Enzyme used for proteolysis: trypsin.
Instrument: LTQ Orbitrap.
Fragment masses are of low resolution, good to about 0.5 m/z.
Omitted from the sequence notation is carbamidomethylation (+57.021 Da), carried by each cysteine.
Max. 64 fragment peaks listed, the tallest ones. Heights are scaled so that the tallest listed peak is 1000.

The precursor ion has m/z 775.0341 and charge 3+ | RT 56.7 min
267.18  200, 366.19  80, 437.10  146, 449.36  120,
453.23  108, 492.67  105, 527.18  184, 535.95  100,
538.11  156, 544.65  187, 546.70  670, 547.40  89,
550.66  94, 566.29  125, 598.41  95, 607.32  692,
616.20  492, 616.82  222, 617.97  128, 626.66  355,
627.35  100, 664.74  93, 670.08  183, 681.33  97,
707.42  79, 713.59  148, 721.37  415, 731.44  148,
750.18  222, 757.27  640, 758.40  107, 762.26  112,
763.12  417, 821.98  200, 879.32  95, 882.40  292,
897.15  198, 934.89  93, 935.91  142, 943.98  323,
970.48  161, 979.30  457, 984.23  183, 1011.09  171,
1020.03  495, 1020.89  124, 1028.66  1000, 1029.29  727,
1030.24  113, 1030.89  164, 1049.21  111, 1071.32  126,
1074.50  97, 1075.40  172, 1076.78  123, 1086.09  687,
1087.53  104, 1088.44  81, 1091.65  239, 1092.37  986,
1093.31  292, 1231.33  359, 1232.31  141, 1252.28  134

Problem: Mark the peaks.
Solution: y2 267.18; y3 366.19; y4 437.10; y5 566.29; y6 681.33; y8 882.40; y10 1092.37; y10++ 546.70; y11 1252.28; y11++ 626.66; y12++ 670.08; y13++ 713.59; y17++ 935.91; b4 453.23; b7 750.18; b8 897.15; b8++ 449.36; b9 984.23; b9++ 492.67; b10 1071.32; b10++ 535.95; b11 1231.33; b11++ 616.20; b12++ 664.74; b13++ 721.37; b15++ 821.98; b17++ 943.98; b18++ 979.30; b19++ 1028.66; b20++ 1086.09; b10-H2O++ 527.18; b11-H2O++ 607.32; b17-H2O++ 934.89; b18-H2O++ 970.48; b19-H2O++ 1020.03; b16++ or b8-H2O 879.32; y10 iso1 1093.31; b11 iso1 1232.31

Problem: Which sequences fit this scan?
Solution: AHIMPAEFSSCPLNSDEAVNK(+6)
Estimated confidence: near certain

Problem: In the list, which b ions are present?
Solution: b4, b7, b8, b9, b10, b11, b12, b13, b15, b17, b18, b19 and b20.

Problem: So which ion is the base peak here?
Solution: You are looking at b19++ at m/z 1028.66, which corresponds to the first 19 residues (AHIMPAEFSSCPLNSDEAV), charge 2+.

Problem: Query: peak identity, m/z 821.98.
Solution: m/z 821.98 is labelled b15++, which refers to the first 15 residues (AHIMPAEFSSCPLNS), charge 2+.